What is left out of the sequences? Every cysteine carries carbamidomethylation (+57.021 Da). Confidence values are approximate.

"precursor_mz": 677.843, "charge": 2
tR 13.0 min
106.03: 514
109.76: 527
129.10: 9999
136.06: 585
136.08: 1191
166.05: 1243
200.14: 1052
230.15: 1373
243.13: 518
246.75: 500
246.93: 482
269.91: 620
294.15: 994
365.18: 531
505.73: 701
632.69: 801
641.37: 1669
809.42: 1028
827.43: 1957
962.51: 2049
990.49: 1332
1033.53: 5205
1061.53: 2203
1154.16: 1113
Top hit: KRIQDGEYAKM(+15.99)
Chance of being right: 99%
Chemical formula: C57H95N17O19S
Theoretical neutral mass: 1353.6711 Da
Backbone bonds with an ion: 5 of 10
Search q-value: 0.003
Organism: Pseudomonas aeruginosa
Measured neutral mass: 1353.671 Da
Assigned peaks:
m/z 136.08: Imm-Y
m/z 166.05: y_1
m/z 230.15: y_2-CH4SO
m/z 294.15: y_2
m/z 365.18: y_3
m/z 641.37: b_5
m/z 809.42: b_7-H2O
m/z 827.43: b_7
m/z 990.49: b_8
m/z 1033.53: a_9
m/z 1061.53: b_9

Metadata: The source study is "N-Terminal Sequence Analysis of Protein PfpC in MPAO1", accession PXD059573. Sample organism: Pseudomonas aeruginosa PAO1. The enzyme used for digestion was chymotrypsin. What were the spectra measured on? Q Exactive HF.